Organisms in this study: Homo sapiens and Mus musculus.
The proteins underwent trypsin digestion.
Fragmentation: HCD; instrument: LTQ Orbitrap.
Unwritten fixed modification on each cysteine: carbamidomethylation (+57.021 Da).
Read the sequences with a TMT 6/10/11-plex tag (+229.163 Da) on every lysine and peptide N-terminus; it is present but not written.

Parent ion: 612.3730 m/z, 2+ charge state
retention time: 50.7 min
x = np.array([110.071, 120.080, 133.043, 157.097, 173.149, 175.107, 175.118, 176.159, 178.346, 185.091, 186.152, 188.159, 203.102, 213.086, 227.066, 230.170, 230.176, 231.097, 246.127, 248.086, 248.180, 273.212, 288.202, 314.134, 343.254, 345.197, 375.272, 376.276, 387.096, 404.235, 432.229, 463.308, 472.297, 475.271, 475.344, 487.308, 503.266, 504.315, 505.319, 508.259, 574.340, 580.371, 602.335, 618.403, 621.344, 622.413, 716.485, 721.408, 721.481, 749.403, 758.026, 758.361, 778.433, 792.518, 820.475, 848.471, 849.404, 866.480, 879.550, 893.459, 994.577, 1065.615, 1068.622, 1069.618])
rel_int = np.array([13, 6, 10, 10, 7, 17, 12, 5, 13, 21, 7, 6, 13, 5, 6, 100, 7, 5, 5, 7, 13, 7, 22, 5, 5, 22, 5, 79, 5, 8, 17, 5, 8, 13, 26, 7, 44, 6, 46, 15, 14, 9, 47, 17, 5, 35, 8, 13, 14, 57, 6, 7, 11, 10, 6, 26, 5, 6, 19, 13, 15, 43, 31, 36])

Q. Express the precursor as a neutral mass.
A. Applying (m/z − 1.00728) × 2 yields 1222.731 Da.

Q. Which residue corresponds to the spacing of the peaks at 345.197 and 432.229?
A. Observed difference: 87.032. Matching residue: serine (S). Residue mass: 87.032.

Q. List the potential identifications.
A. DSAVFVK
How sure: almost certain

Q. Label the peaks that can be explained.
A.
376.276,y1+
475.344,y2+
622.413,y3+
721.481,y4+
792.518,y5+
879.550,y6+
345.197,b1+
432.229,b2+
503.266,b3+
602.335,b4+
749.403,b5+
848.471,b6+
404.235,a2+
475.271,a3+
574.340,a4+
721.408,a5+
820.475,a6+
120.080,imm. F
230.170,tag ion